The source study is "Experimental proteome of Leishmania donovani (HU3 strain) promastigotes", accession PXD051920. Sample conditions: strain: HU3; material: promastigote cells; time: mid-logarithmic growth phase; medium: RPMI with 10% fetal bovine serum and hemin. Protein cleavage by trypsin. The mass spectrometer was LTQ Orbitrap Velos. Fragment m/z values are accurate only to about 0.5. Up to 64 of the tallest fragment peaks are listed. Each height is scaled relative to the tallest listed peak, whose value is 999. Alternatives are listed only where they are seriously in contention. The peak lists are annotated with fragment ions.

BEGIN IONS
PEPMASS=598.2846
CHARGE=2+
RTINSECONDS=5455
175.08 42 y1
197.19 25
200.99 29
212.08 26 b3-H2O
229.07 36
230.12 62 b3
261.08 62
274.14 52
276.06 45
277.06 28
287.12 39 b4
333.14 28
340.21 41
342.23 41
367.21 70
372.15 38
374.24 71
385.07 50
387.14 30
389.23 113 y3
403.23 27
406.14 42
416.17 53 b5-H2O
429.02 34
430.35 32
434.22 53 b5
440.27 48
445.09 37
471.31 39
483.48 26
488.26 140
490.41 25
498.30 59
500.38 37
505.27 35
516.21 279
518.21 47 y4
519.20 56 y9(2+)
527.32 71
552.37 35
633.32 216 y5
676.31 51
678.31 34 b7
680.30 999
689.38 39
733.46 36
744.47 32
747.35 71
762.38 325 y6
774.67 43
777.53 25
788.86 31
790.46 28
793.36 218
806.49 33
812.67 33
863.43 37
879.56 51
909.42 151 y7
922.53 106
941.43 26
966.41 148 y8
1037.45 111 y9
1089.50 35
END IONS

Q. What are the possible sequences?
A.
1. SAAGFEDELTR - near certain, 99%

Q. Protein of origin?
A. Uncharacterized protein (CGC21_3585, A0A3Q8IDU4), residues 646 to 656 (shared; other genes: 1).

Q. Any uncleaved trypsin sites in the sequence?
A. There are none.